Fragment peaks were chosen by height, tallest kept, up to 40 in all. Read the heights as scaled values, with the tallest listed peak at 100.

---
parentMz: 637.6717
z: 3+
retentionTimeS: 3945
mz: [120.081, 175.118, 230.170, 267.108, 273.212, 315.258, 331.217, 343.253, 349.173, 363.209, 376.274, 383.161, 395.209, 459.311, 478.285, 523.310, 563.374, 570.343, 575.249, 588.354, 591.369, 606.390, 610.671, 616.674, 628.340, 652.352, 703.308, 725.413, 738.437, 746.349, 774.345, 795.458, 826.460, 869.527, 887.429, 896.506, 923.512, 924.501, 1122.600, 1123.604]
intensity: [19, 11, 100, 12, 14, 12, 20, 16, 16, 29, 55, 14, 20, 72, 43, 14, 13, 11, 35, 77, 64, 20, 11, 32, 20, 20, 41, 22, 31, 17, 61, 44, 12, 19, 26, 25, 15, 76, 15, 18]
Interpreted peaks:
376.274	y1
523.310	y2
652.352	y3
395.209	y4^2
331.217	b1
478.285	b2
591.369	b3
738.437	b4
795.458	b5
924.501	b6
1122.600	b8
459.311	y2-64
588.354	y3-64
725.413	y4-64
363.209	y4-64^2
826.460	y5-64
923.512	y6-64
563.374	a3
896.506	a6
120.081	immonium F
230.170	tag ion
1123.604	b8 13C
Proposed sequence: (+229.16)-TFIFGEPTHEM(+15.99)K(+229.16) (0.99)
Precursor error: -4.2 ppm
Explained intensity: 67%
Backbone bonds with an ion: 10 of 11
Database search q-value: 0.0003
Precursor neutral mass: 1909.993 Da

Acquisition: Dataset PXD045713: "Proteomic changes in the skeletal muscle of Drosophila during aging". Species of origin: Drosophila melanogaster. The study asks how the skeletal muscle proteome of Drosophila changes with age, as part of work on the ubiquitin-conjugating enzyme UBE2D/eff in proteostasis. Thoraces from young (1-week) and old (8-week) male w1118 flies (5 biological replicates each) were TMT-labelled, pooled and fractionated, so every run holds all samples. Sample details: run type: fraction series; strain: w1118; material: thorax (skeletal muscle), male; mixed conditions: age 1 week and 8 weeks; fraction: 4. For digestion, trypsin was used. Peptides were fragmented with HCD and the spectra were recorded on Orbitrap Fusion.